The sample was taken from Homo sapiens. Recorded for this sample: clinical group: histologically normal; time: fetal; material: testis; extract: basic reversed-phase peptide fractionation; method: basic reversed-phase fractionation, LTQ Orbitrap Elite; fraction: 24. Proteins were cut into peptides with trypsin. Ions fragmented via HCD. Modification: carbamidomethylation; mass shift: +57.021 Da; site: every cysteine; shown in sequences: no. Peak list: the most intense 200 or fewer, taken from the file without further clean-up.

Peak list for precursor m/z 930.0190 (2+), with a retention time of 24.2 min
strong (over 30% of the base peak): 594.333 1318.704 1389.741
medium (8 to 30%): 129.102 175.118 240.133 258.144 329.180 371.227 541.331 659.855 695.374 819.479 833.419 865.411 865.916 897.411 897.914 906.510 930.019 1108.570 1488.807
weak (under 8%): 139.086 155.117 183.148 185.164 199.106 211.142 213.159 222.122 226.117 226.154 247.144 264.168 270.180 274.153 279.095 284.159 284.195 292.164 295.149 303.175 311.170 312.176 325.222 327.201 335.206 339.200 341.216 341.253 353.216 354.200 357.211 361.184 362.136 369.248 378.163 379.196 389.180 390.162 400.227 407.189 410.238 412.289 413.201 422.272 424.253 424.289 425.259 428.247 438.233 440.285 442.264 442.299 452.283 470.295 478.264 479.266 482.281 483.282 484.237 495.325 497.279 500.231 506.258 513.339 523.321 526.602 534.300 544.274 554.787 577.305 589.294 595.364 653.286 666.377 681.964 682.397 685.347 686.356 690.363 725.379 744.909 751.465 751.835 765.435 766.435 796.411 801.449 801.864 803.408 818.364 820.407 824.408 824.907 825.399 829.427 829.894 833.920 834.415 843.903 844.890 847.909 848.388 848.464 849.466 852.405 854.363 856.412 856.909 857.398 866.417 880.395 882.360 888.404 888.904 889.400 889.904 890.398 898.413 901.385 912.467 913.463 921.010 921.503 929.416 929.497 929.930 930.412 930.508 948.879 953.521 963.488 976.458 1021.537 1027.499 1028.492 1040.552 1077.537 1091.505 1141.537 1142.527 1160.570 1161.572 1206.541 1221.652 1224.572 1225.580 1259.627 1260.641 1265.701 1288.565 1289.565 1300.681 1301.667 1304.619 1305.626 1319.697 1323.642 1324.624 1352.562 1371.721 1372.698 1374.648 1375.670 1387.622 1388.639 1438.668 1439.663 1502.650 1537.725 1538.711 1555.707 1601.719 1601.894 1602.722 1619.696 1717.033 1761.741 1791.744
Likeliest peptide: EKIVAPISDSPKPPPQR
Confidence: 99%
Calculated monoisotopic mass: 1858.0312 Da
Bonds covered: 14 of 16
Neutral mass: 1858.023 Da
Residues the ladder does not order: E1-K2, P11-K12
Marked peaks: 175.118 [y1] | 183.148 [int PI-CO] | 185.164 [int IV-CO] | 211.142 [int PI] | 213.159 [int IV] | 226.117 [int PQ] | 226.154 [int PK] | 240.133 [b2-H2O] | 258.144 [b2] | 284.195 [int IVA] | 292.164 [int PPP] | 303.175 [y2] | 341.253 [int KIV] | 353.216 [b3-H2O] | 354.200 [b3-NH3] | 371.227 [b3] | 400.227 [y3] | 410.238 [int SPKP] | 412.289 [int KIVA] | 413.201 [int PISD] | 442.299 [a4] | 452.283 [b4-H2O] | 470.295 [b4] | 479.266 [y4-H2O] | 497.279 [y4] | 500.231 [int PISDS] | 513.339 [a5] | 523.321 [b5-H2O] | 541.331 [b5] | 554.787 [y10++] | 577.305 [y5-NH3] | 594.333 [y5] | 659.855 [y12++] | 695.374 [y13++] | 744.909 [y14++] | 751.465 [b7] | 801.449 [y15++] | 819.479 [y7] | 906.510 [y8] | 921.010 [prec-H2O++] | 930.019 [prec++] | 953.521 [b9] | 1021.537 [y9] | 1040.552 [b10] | 1108.570 [y10] | 1221.652 [y11] | 1265.701 [b12] | 1301.667 [y12-NH3] | 1318.704 [y12] | 1319.697 [y12 M+1] | 1371.721 [y13-H2O] | 1389.741 [y13] | 1488.807 [y14] | 1601.894 [y15]